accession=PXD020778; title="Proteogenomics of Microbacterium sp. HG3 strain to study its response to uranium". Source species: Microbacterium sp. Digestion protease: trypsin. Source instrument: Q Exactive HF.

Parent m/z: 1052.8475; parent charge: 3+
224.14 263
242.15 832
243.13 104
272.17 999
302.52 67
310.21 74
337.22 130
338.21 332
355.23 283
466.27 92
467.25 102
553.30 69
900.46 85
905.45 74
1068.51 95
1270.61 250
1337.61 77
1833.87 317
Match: QIIESLDSAIGDDHRVHTTYAQTGSQTGR (tentative, 60%); anything else (tentative, 40%)
Neutral mass: 3155.521 Da
Annotated peaks:
224.14 b2-H2O
242.15 b2
243.13 int(IE)
337.22 b3-H2O
338.21 b3-NH3
355.23 b3
466.27 b4-H2O
467.25 b4-NH3
553.30 b5-H2O
900.46 y16(2+)
905.45 y9
1068.51 y10
1270.61 y12